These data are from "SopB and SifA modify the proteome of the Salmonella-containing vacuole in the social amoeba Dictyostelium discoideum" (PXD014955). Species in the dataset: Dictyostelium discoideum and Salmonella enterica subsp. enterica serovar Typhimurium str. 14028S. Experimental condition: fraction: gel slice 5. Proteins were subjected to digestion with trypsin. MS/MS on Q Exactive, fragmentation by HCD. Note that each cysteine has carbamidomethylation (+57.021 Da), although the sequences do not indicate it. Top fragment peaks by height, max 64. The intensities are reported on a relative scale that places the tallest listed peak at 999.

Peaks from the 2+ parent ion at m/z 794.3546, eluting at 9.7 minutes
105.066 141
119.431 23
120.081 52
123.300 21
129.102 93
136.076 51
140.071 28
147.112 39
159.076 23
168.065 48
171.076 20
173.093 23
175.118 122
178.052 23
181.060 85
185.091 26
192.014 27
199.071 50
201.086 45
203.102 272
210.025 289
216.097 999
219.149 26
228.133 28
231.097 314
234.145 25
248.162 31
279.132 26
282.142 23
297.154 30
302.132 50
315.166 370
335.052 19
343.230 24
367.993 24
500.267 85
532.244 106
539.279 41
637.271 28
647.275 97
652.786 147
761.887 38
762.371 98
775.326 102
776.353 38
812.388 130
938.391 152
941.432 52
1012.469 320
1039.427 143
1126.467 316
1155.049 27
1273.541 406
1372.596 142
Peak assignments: 120.081 imm(F), 136.076 imm(Y), 175.118 y1, 199.071 b2-NH3, 216.097 b2, 228.133 internal QV, 297.154 b3-H2O, 315.166 b3, 532.244 y4, 637.271 y10(2+), 647.275 y5, 775.326 y6, 938.391 y7, 941.432 b8, 1039.427 y8, 1126.467 y9, 1273.541 y10, 1372.596 y11
Candidate: SQVFSTYQDNQDR (confident)
Modifications: none
Chemical formula: C66H98N20O26
Mass error: -0.9 ppm
Share of listed intensity explained: 54%